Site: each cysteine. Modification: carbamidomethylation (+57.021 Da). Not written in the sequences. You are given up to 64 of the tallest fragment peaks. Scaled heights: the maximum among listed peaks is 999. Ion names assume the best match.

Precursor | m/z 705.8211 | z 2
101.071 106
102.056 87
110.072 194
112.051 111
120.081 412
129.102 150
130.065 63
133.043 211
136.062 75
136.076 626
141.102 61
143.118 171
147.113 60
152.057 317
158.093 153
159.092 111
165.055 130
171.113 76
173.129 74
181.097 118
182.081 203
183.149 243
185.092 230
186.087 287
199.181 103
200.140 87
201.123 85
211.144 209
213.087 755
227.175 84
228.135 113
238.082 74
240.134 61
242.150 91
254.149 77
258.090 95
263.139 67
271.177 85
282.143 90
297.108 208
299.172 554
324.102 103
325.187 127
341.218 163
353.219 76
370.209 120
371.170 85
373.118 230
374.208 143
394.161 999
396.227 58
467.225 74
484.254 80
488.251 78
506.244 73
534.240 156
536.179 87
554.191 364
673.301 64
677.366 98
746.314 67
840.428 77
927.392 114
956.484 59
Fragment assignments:
m/z 182.081: y1 +Y
m/z 297.108: y2 +D
m/z 394.161: y3 +P
m/z 554.191: y4 +C
m/z 927.392: y7 +PLY
m/z 186.087: b2 +NA
m/z 299.172: b3 +L
m/z 370.209: b4 +A
m/z 484.254: b5 +N
m/z 536.179: y4-H2O
m/z 282.143: b3-NH3
m/z 467.225: b5-NH3
m/z 677.366: b7-NH3
m/z 840.428: b8-NH3
m/z 158.093: a2
m/z 271.177: a3
m/z 325.187: int NPL
m/z 373.118: int CPD
m/z 374.208: int PLY
m/z 396.227: int LANP
m/z 488.251: int NPLY
m/z 534.240: int PLYC
m/z 746.314: int PLYCPD
m/z 133.043: imm. C(cam)
m/z 136.076: imm. Y
Peptide matches:
  NALANPLYCPDY [99%]
Error: -0.6 ppm
Share of listed intensity explained: 50%
Bond coverage: 8 of 11
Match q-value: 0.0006
Observed mass: 1409.628 Da

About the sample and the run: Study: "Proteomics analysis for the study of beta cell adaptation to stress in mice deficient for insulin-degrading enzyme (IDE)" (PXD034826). Sample source (organism): Mus musculus. Experimental condition: strain: NOD; material: pancreatic islets. Proteolysis: trypsin. Spectrometer: timsTOF. The software merged each recognised isotope cluster into one peak at charge 1.